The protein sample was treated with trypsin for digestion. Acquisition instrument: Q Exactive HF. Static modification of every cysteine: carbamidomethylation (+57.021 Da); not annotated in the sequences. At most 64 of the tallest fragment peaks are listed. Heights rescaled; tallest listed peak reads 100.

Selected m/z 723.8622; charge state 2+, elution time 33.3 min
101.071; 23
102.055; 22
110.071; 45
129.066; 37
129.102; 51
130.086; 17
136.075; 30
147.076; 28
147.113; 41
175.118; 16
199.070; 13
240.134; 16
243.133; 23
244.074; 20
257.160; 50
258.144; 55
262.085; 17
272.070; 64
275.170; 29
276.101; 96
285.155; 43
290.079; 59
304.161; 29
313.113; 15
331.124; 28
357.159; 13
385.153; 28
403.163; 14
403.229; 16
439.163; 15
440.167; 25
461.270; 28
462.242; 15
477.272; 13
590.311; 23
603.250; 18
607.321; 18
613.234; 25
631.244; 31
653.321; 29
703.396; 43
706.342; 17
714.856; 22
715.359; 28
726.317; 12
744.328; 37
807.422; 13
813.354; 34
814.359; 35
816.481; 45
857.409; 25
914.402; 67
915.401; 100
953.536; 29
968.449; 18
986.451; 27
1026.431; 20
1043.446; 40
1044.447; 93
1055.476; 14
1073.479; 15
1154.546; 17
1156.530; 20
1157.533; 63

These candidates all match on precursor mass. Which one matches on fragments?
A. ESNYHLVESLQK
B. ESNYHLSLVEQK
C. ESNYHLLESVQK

ESNYHLLESVQK, option C.

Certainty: secure
Annotated peaks: y2-NH3 (258.144), y1-H2O (129.102), y2-H2O (257.160), imm H (110.071), y7 (816.481), y6 (703.396), y1 (147.113), b6 (744.328), b5 (631.244), imm Y (136.075), y8 (953.536), y2 (275.170), y4 (461.270), p-H2O^2 13C (715.359), b3 (331.124), b8 (986.451), b7 (857.409), b5-H2O (613.234), imm Q (101.071), y5 (590.311), a1 (102.055), p-H2O^2 (714.856), a5 (603.250), b8-H2O (968.449), y1-NH3 (130.086), b10-H2O (1154.546), b9 (1073.479), b3-H2O (313.113), b9-H2O (1055.476), b2-H2O (199.070), y8^2 (477.272), b6-H2O (726.317)